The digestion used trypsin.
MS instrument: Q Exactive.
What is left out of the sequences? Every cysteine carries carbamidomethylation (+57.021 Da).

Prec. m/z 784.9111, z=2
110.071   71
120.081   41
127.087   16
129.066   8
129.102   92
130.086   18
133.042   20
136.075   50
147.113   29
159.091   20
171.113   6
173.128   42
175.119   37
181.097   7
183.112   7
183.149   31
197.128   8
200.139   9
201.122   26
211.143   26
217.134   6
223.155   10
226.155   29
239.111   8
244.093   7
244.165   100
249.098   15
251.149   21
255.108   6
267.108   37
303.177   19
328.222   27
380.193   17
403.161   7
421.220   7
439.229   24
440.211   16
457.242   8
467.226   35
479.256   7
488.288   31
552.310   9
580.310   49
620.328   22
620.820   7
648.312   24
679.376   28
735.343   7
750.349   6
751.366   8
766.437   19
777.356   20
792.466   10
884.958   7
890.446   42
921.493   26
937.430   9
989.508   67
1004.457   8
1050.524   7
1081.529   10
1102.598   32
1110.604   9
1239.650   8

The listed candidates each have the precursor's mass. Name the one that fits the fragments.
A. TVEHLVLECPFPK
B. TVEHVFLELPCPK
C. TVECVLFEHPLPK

Candidate A. b and y ions with a match: 17 for A, 7 for B and 5 for C.

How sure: 99%
Peak labels:
y1 +K: 147.113
y2 +P: 244.165
y4 +PF: 488.288
y5 +C: 648.312
y6 +E: 777.356
y7 +L: 890.446
y8 +V: 989.508
y9 +L: 1102.598
y10 +H: 1239.650
y10²⁺: 620.328
b2 +TV: 201.122
b4 +EH: 467.226
b5 +L: 580.310
b6 +V: 679.376
b7 +L: 792.466
b8 +E: 921.493
b9 +C: 1081.529
y1-H2O: 129.102
y1-NH3: 130.086
y2-H2O: 226.155
b2-H2O: 183.112
a2: 173.128
a4: 439.229
a5: 552.310
internal HL-CO: 223.155
internal EH-CO: 239.111
internal EH-H2O: 249.098
internal HL: 251.149
internal EH: 267.108
internal EHL: 380.193
internal LEC: 403.161
immonium H: 110.071
immonium F: 120.081
immonium C(cam): 133.042